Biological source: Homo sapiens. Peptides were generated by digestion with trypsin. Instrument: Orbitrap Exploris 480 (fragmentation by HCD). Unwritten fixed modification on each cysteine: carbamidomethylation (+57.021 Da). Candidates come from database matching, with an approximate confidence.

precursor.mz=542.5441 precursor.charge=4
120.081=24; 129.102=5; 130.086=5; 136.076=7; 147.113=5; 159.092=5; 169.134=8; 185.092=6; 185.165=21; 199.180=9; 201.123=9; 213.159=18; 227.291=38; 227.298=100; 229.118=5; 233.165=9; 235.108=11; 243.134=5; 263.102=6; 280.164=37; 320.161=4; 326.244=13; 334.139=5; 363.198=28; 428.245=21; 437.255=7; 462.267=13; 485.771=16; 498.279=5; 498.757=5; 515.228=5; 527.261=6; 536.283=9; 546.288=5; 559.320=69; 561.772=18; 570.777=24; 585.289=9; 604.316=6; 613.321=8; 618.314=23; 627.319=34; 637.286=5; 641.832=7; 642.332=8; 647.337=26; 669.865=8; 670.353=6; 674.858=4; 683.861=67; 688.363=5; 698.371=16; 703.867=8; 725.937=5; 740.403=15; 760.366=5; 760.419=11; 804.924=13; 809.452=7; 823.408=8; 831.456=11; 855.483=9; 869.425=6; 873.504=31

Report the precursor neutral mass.
Computed: 2166.147 Da. Method: (m/z − 1.00728) × 4.

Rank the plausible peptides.
M[Oxidation]LVREN[Deamidated]GVHSLIIEPVTSR
Confidence: 95%

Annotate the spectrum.
363.20 (y3); 462.27 (y4); 559.32 (y5); 280.16 (y5(2+)); 688.36 (y6); 760.37 (b6); 527.26 (b9(2+)); 570.78 (b10(2+)); 627.32 (b11(2+)); 683.86 (b12(2+)); 740.40 (b13(2+)); 804.92 (b14(2+)); 670.35 (y6-H2O); 561.77 (b10-H2O(2+)); 618.31 (b11-H2O(2+)); 674.86 (b12-H2O(2+))

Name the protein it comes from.
Palladin (PALLD, Q8WX93), residues 1183 to 1201.

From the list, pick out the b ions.
b6, b9, b10, b11, b12, b13 and b14.